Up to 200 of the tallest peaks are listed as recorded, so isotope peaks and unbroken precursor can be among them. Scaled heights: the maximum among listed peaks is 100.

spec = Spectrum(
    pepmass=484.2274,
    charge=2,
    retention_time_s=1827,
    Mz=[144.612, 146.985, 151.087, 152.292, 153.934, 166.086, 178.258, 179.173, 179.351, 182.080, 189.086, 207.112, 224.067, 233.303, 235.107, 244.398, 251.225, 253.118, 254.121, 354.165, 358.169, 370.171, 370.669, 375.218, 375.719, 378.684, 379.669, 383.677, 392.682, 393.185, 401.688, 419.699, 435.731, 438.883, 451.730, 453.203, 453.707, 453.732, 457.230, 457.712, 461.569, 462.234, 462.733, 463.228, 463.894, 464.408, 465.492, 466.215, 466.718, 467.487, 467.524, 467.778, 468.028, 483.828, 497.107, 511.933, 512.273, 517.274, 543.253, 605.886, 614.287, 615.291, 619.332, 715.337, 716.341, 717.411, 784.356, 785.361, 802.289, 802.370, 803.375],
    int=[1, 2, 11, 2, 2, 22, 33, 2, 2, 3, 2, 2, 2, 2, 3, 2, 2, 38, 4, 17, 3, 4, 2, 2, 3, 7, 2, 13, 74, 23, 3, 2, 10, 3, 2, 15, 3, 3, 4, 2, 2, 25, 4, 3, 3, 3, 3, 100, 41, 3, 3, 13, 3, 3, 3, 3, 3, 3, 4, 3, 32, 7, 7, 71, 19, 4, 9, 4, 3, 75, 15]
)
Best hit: READAATSF
Assignment confidence: very strong
Mods: none | Molecular formula: C40H62N12O16 | Cleavages seen: 4 of 8 | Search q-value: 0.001 | Protein: Ankyrin-1 (ANK1, P16157) | Species: Homo sapiens | Stretches of unproven order: R1-A5
Peak labels:
y1: 166.086
TS internal: 189.086
y2-H2O: 235.107
y2: 253.118
y2 13C: 254.121
y3: 354.165
b7^2: 358.169
b8-H2O^2: 392.682
b8-H2O^2 13C: 393.185
b8^2: 401.688
b5: 543.253
b6: 614.287
b6 13C: 615.291
b7: 715.337
b7 13C: 716.341
b8-H2O: 784.356
b8-H2O 13C: 785.361
b8: 802.370
b8 13C: 803.375

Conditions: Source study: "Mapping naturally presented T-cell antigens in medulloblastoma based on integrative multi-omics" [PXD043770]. The sample under study is from Homo sapiens. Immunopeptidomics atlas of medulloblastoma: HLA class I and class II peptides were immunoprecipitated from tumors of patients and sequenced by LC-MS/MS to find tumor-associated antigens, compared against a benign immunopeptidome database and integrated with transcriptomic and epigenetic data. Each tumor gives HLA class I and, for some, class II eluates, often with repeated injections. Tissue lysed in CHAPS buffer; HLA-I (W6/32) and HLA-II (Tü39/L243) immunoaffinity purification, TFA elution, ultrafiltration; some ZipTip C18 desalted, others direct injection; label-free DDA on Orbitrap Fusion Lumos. The sample: material: brain tumor tissue; clinical group: medulloblastoma; extract: HLA class I immunoprecipitation (W6/32). The experiment did not involve protease digestion of the sample. Note that the data were acquired on Orbitrap Fusion Lumos with CID fragmentation.